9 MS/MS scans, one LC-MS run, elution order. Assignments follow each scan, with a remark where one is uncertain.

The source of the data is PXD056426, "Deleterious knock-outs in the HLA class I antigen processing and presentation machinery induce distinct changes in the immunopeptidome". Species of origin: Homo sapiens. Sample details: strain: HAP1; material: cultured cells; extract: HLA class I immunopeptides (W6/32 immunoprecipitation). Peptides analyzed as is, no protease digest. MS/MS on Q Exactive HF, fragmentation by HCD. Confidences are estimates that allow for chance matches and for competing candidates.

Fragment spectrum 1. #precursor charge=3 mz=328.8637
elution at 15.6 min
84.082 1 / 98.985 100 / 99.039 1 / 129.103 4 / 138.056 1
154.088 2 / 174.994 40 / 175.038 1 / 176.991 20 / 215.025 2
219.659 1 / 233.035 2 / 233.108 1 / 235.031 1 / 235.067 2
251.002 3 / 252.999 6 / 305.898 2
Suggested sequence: AM[+15.9949]AHKVIKA 0.60
Peaks accounted for:
84.082 1 (immonium K-NH3) / 98.985 100 (unknown) / 99.039 1 (unknown) / 129.103 4 (unknown) / 138.056 1 (unknown)
154.088 2 (unknown) / 174.994 40 (unknown) / 175.038 1 (unknown) / 176.991 20 (unknown) / 215.025 2 (unknown)
219.659 1 (unknown) / 233.035 2 (unknown) / 233.108 1 (unknown) / 235.031 1 (unknown) / 235.067 2 (unknown)
251.002 3 (unknown) / 252.999 6 (unknown) / 305.898 2 (unknown)

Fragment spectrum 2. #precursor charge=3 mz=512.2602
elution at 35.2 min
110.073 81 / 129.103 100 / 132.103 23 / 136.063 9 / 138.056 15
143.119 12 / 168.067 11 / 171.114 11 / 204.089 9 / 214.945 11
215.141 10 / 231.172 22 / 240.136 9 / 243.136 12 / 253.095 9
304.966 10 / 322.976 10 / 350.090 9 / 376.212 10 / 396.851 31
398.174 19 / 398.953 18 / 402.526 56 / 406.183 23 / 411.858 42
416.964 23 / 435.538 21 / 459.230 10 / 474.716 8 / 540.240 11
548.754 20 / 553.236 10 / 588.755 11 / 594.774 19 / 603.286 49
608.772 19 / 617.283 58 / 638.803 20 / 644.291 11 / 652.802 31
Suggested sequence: KELEESHDQHAVL 0.90
Modified residues: none | Mass error: +10.7 ppm | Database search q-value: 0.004 | Source protein: E3 ubiquitin-protein ligase HUWE1 (HUWE1, Q7Z6Z7) | Order taken from the database: K1-Q9
Peaks accounted for:
110.073 81 (immonium H) / 129.103 100 (unknown) / 132.103 23 (y1) / 136.063 9 (unknown) / 138.056 15 (unknown)
143.119 12 (unknown) / 168.067 11 (unknown) / 171.114 11 (unknown) / 204.089 9 (unknown) / 214.945 11 (unknown)
215.141 10 (unknown) / 231.172 22 (y2) / 240.136 9 (b2-H2O) / 243.136 12 (unknown) / 253.095 9 (unknown)
304.966 10 (unknown) / 322.976 10 (unknown) / 350.090 9 (unknown) / 376.212 10 (unknown) / 396.851 31 (unknown)
398.174 19 (unknown) / 398.953 18 (unknown) / 402.526 56 (unknown) / 406.183 23 (unknown) / 411.858 42 (unknown)
416.964 23 (unknown) / 435.538 21 (unknown) / 459.230 10 (unknown) / 474.716 8 (unknown) / 540.240 11 (b9-NH3++)
548.754 20 (b9++) / 553.236 10 (unknown) / 588.755 11 (unknown) / 594.774 19 (unknown) / 603.286 49 (unknown)
608.772 19 (b10-NH3++) / 617.283 58 (b10++) / 638.803 20 (unknown) / 644.291 11 (b11-NH3++) / 652.802 31 (b11++)

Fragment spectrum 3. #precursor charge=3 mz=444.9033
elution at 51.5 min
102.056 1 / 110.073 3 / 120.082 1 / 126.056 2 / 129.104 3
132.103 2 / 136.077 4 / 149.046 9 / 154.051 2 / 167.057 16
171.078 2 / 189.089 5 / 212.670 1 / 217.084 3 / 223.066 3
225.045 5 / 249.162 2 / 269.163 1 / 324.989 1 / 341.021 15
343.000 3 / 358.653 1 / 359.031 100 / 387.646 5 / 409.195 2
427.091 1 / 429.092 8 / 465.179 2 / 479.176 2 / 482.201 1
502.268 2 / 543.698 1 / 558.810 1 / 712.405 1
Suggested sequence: SELYQKEVSHL 0.90
Modified residues: none | Mass error: +11.9 ppm | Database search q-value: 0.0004 | Source protein: DNA polymerase delta catalytic subunit (POLD1, P28340) | Order taken from the database: S1-E2, Y4-Q5, K6-S9
Peaks accounted for:
102.056 1 (immonium E) / 110.073 3 (immonium H) / 120.082 1 (unknown) / 126.056 2 (unknown) / 129.104 3 (unknown)
132.103 2 (y1) / 136.077 4 (immonium Y) / 149.046 9 (unknown) / 154.051 2 (unknown) / 167.057 16 (unknown)
171.078 2 (unknown) / 189.089 5 (a2) / 212.670 1 (unknown) / 217.084 3 (b2) / 223.066 3 (unknown)
225.045 5 (unknown) / 249.162 2 (unknown) / 269.163 1 (y2) / 324.989 1 (unknown) / 341.021 15 (unknown)
343.000 3 (unknown) / 358.653 1 (unknown) / 359.031 100 (unknown) / 387.646 5 (unknown) / 409.195 2 (unknown)
427.091 1 (unknown) / 429.092 8 (unknown) / 465.179 2 (unknown) / 479.176 2 (unknown) / 482.201 1 (unknown)
502.268 2 (y8++) / 543.698 1 (unknown) / 558.810 1 (y9++) / 712.405 1 (y6)

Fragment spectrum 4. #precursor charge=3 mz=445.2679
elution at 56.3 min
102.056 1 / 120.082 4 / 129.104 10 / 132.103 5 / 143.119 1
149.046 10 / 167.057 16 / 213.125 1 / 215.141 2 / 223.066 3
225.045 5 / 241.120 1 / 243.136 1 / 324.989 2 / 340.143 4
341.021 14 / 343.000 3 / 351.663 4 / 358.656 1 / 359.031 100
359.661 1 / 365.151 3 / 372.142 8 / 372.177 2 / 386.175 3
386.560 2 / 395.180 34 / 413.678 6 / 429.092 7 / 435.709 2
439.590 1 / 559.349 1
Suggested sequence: KELEFKGKEIL 0.60
Peaks accounted for:
102.056 1 (immonium E) / 120.082 4 (immonium F) / 129.104 10 (unknown) / 132.103 5 (y1) / 143.119 1 (unknown)
149.046 10 (unknown) / 167.057 16 (unknown) / 213.125 1 (unknown) / 215.141 2 (unknown) / 223.066 3 (unknown)
225.045 5 (unknown) / 241.120 1 (b2-NH3) / 243.136 1 (unknown) / 324.989 2 (unknown) / 340.143 4 (unknown)
341.021 14 (unknown) / 343.000 3 (unknown) / 351.663 4 (unknown) / 358.656 1 (unknown) / 359.031 100 (unknown)
359.661 1 (unknown) / 365.151 3 (unknown) / 372.142 8 (unknown) / 372.177 2 (unknown) / 386.175 3 (unknown)
386.560 2 (unknown) / 395.180 34 (unknown) / 413.678 6 (unknown) / 429.092 7 (unknown) / 435.709 2 (unknown)
439.590 1 (p-NH3+++) / 559.349 1 (y5)

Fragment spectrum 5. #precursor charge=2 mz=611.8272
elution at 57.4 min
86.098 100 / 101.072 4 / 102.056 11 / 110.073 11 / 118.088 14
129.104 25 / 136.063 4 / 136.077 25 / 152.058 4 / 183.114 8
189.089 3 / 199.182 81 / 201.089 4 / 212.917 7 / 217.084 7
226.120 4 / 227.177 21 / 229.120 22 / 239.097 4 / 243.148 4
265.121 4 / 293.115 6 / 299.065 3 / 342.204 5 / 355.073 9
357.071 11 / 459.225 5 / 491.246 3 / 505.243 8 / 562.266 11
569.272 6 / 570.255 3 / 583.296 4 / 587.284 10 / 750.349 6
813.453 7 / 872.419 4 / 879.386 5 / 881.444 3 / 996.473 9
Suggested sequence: LLDTNKQYEV 0.90
Modified residues: none | Mass error: +12.9 ppm | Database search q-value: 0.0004 | Source protein: Centromere protein F (CENPF, P49454) | Order taken from the database: T4-Q7, Y8-E9
Peaks accounted for:
86.098 100 (immonium L/I) / 101.072 4 (immonium Q) / 102.056 11 (immonium E) / 110.073 11 (unknown) / 118.088 14 (y1)
129.104 25 (unknown) / 136.063 4 (unknown) / 136.077 25 (immonium Y) / 152.058 4 (unknown) / 183.114 8 (unknown)
189.089 3 (int(DT-CO)) / 199.182 81 (a2) / 201.089 4 (unknown) / 212.917 7 (unknown) / 217.084 7 (int(DT))
226.120 4 (unknown) / 227.177 21 (b2) / 229.120 22 (y2-H2O) / 239.097 4 (unknown) / 243.148 4 (int(NK))
265.121 4 (int(YE-CO)) / 293.115 6 (int(YE)) / 299.065 3 (unknown) / 342.204 5 (b3) / 355.073 9 (unknown)
357.071 11 (unknown) / 459.225 5 (int(DTNK)) / 491.246 3 (unknown) / 505.243 8 (unknown) / 562.266 11 (unknown)
569.272 6 (unknown) / 570.255 3 (unknown) / 583.296 4 (unknown) / 587.284 10 (unknown) / 750.349 6 (unknown)
813.453 7 (b7) / 872.419 4 (unknown) / 879.386 5 (unknown) / 881.444 3 (y7) / 996.473 9 (y8)

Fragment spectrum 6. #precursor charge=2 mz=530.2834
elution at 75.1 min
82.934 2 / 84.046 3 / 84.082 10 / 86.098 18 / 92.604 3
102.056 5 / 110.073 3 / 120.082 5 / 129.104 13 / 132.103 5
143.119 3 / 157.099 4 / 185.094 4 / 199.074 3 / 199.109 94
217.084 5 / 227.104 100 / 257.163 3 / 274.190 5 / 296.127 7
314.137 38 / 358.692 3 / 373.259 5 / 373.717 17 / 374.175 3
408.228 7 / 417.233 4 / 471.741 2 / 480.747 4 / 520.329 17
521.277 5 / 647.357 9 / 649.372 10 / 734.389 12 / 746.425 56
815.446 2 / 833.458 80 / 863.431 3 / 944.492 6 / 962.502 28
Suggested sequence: PESPEFVRV 0.99
Modified residues: none | Mass error: +11.9 ppm | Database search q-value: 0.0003 | Source protein: StAR-related lipid transfer protein 7, mitochondrial (STARD7, Q9NQZ5) | Order taken from the database: none
Peaks accounted for:
82.934 2 (unknown) / 84.046 3 (immonium E-H2O) / 84.082 10 (unknown) / 86.098 18 (unknown) / 92.604 3 (unknown)
102.056 5 (immonium E) / 110.073 3 (unknown) / 120.082 5 (immonium F) / 129.104 13 (unknown) / 132.103 5 (unknown)
143.119 3 (unknown) / 157.099 4 (int(SP-CO)) / 185.094 4 (int(SP)) / 199.074 3 (int(ES-H2O)) / 199.109 94 (a2)
217.084 5 (int(ES)) / 227.104 100 (b2) / 257.163 3 (y2-NH3) / 274.190 5 (y2) / 296.127 7 (b3-H2O)
314.137 38 (b3) / 358.692 3 (unknown) / 373.259 5 (y3) / 373.717 17 (y6++) / 374.175 3 (int(PEF))
408.228 7 (y7-H2O++) / 417.233 4 (y7++) / 471.741 2 (b8++) / 480.747 4 (unknown) / 520.329 17 (y4)
521.277 5 (p-H2O++) / 647.357 9 (unknown) / 649.372 10 (y5) / 734.389 12 (unknown) / 746.425 56 (y6)
815.446 2 (y7-H2O) / 833.458 80 (y7) / 863.431 3 (unknown) / 944.492 6 (y8-H2O) / 962.502 28 (y8)

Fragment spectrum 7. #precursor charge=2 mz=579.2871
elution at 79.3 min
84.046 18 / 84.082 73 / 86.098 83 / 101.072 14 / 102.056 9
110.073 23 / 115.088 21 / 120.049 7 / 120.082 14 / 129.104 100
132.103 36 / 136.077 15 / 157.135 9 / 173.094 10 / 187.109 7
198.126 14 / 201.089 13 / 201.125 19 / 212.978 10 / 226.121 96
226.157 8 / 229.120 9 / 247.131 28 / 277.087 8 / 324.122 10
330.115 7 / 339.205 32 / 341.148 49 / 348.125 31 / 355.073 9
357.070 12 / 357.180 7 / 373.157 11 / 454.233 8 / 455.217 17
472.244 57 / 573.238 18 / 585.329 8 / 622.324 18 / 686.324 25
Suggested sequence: AEM[+15.9949]PQLPQDL 0.99
Modified residues: oxidation on M3 | Mass error: +14.0 ppm | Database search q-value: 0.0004 | Source protein: DNA polymerase alpha catalytic subunit (POLA1, P09884) | Order taken from the database: A1-E2, P4-Q5, P7-Q8
Peaks accounted for:
84.046 18 (immonium E-H2O) / 84.082 73 (unknown) / 86.098 83 (immonium L/I) / 101.072 14 (immonium Q) / 102.056 9 (immonium E)
110.073 23 (unknown) / 115.088 21 (unknown) / 120.049 7 (unknown) / 120.082 14 (unknown) / 129.104 100 (unknown)
132.103 36 (y1) / 136.077 15 (unknown) / 157.135 9 (unknown) / 173.094 10 (a2) / 187.109 7 (unknown)
198.126 14 (unknown) / 201.089 13 (b2) / 201.125 19 (unknown) / 212.978 10 (unknown) / 226.121 96 (unknown)
226.157 8 (unknown) / 229.120 9 (y2-H2O) / 247.131 28 (y2) / 277.087 8 (unknown) / 324.122 10 (unknown)
330.115 7 (b3-H2O) / 339.205 32 (int(PQL)) / 341.148 49 (int(PQD)) / 348.125 31 (b3) / 355.073 9 (unknown)
357.070 12 (unknown) / 357.180 7 (y3-H2O) / 373.157 11 (int(M[+15.9949]PQ)) / 454.233 8 (y4-H2O) / 455.217 17 (y4-NH3)
472.244 57 (y4) / 573.238 18 (b5) / 585.329 8 (y5) / 622.324 18 (b6-CH4SO) / 686.324 25 (b6)

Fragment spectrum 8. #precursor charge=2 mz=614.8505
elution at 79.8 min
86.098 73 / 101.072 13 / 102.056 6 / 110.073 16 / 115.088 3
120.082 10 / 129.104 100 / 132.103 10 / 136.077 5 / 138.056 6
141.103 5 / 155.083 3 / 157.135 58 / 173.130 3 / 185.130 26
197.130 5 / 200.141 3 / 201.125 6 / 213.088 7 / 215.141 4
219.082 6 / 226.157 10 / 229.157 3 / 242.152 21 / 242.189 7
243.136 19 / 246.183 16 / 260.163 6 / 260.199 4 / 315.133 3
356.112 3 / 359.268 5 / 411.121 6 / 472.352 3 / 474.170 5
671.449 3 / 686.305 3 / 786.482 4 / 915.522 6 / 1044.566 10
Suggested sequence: ALEEDAQILKV 0.99
Modified residues: none | Mass error: +12.5 ppm | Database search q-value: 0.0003 | Order taken from the database: A1-L2, A6-Q7, K10-V11
Peaks accounted for:
86.098 73 (immonium L/I) / 101.072 13 (immonium Q) / 102.056 6 (immonium E) / 110.073 16 (unknown) / 115.088 3 (unknown)
120.082 10 (unknown) / 129.104 100 (unknown) / 132.103 10 (unknown) / 136.077 5 (unknown) / 138.056 6 (unknown)
141.103 5 (unknown) / 155.083 3 (unknown) / 157.135 58 (a2) / 173.130 3 (unknown) / 185.130 26 (b2)
197.130 5 (unknown) / 200.141 3 (unknown) / 201.125 6 (unknown) / 213.088 7 (unknown) / 215.141 4 (int(LE-CO))
219.082 6 (unknown) / 226.157 10 (unknown) / 229.157 3 (y2-NH3) / 242.152 21 (int(QI)) / 242.189 7 (int(LK))
243.136 19 (int(LE)) / 246.183 16 (y2) / 260.163 6 (unknown) / 260.199 4 (unknown) / 315.133 3 (int(DAQ))
356.112 3 (unknown) / 359.268 5 (y3) / 411.121 6 (unknown) / 472.352 3 (y4) / 474.170 5 (unknown)
671.449 3 (y6) / 686.305 3 (unknown) / 786.482 4 (y7) / 915.522 6 (y8) / 1044.566 10 (y9)

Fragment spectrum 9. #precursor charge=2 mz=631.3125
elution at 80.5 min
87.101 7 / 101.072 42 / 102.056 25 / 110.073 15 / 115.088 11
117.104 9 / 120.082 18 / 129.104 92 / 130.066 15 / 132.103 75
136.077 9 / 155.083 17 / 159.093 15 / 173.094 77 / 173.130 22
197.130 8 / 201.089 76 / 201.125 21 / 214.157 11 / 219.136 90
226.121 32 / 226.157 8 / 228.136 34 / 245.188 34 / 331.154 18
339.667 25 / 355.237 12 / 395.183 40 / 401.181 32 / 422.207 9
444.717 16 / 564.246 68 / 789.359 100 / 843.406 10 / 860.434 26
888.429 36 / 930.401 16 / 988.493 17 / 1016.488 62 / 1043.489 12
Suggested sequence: AEEGNDKWLSL 0.90
Modified residues: none | Mass error: +9.4 ppm | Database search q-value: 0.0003 | Source protein: Intermembrane lipid transfer protein VPS13A (VPS13A, Q96RL7) | Order taken from the database: A1-E2, E3-W8
Peaks accounted for:
87.101 7 (unknown) / 101.072 42 (unknown) / 102.056 25 (immonium E) / 110.073 15 (unknown) / 115.088 11 (unknown)
117.104 9 (unknown) / 120.082 18 (unknown) / 129.104 92 (unknown) / 130.066 15 (unknown) / 132.103 75 (y1)
136.077 9 (unknown) / 155.083 17 (unknown) / 159.093 15 (immonium W) / 173.094 77 (a2) / 173.130 22 (unknown)
197.130 8 (unknown) / 201.089 76 (b2) / 201.125 21 (y2-H2O) / 214.157 11 (unknown) / 219.136 90 (y2)
226.121 32 (unknown) / 226.157 8 (unknown) / 228.136 34 (unknown) / 245.188 34 (unknown) / 331.154 18 (unknown)
339.667 25 (unknown) / 355.237 12 (unknown) / 395.183 40 (unknown) / 401.181 32 (unknown) / 422.207 9 (unknown)
444.717 16 (unknown) / 564.246 68 (unknown) / 789.359 100 (unknown) / 843.406 10 (unknown) / 860.434 26 (unknown)
888.429 36 (unknown) / 930.401 16 (b8) / 988.493 17 (unknown) / 1016.488 62 (unknown) / 1043.489 12 (b9)